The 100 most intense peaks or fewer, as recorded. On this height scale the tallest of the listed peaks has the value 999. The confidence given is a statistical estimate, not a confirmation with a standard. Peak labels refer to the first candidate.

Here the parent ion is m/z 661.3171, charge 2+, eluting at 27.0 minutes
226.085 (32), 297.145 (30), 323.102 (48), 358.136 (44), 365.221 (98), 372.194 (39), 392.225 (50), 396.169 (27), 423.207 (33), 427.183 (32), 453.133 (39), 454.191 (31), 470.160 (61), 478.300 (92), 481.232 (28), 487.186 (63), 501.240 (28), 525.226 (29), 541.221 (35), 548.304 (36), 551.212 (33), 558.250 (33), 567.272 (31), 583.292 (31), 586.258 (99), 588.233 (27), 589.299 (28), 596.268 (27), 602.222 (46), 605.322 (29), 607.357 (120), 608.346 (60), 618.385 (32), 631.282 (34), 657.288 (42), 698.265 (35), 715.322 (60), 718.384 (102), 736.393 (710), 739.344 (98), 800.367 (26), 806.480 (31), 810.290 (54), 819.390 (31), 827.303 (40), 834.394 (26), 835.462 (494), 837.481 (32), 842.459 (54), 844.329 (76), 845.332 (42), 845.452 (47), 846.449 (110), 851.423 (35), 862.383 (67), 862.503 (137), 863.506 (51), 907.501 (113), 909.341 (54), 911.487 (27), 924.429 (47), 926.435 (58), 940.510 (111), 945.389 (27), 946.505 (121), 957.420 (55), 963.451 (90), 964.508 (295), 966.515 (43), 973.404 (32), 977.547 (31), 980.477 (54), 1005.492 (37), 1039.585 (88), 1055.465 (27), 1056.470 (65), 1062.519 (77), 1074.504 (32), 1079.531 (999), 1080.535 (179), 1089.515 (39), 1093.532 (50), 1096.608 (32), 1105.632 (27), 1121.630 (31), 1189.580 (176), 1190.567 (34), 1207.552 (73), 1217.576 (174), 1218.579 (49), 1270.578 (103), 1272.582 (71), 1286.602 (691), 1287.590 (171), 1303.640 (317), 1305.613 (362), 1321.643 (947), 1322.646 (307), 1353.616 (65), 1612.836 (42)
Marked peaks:
y3	365.22
y4	478.30
y5	607.36
y6	736.39
y7	835.46
y8	964.51
y9	1079.53
b3	358.14
b4	487.19
b5	586.26
b7	844.33
b8	957.42
y6-H2O	718.38
y8-H2O	946.51
y9-NH3	1062.52
y10-H2O	1189.58
y10-NH3	1190.57
b2-NH3	226.09
b4-NH3	470.16
b6-NH3	698.27
b7-NH3	827.30
prec	1321.64
b7 isotope	845.33
y9 isotope	1080.54
prec isotope	1322.65
Hits:
1. NQDEVEEIFAK (prob. 99%)
Formula: C57H88N14O22
Matched intensity: 51%
Bonds covered: 7 of 10
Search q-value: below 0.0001
Neutral mass: 1320.620 Da

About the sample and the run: Organism(s): Phytophthora nicotianae. Experimental condition: material: zoospore flagella membrane fraction; time: zoospore stage; medium: V8 liquid medium, then 2% water agar for 7 days, zoospores released in water; extract: membrane-enriched (Mem-PER), SDS-PAGE gel band in-gel tryptic digest. Digestion protease: trypsin. For these measurements the instrument was timsTOF Pro.